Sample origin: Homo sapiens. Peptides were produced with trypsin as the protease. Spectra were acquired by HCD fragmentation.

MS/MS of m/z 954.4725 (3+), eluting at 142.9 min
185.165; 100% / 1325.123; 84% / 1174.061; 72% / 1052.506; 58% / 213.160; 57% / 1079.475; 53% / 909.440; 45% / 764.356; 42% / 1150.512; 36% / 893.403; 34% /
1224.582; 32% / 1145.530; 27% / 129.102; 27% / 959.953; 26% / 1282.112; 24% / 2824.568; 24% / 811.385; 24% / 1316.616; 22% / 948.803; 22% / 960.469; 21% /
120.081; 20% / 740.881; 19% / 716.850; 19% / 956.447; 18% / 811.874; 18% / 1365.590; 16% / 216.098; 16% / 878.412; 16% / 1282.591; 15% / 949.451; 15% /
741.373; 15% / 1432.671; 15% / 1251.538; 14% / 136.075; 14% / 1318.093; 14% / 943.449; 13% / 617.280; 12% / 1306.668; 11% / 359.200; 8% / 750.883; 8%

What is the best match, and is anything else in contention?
{"VLSNTGWGQTPVKQNTAWEFEESPR": "99%"}

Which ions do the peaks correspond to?
185.165: a2 | 1325.123: y23^2 | 1174.061: y20^2 | 1052.506: y18^2 | 213.160: b2 | 1079.475: y8 | 909.440: y15^2 | 764.356: y6 | 1150.512: y9 | 893.403: y7 | 1224.582: y21^2 | 1145.530: y19^2 | 959.953: y16^2 | 811.385: y13^2 | 1316.616: y23-NH3^2 | 948.803: p-NH3^3 | 120.081: immonium F | 1365.590: y11 | 216.098: int(NT) | 943.449: b9 | 617.280: y5 | 359.200: y3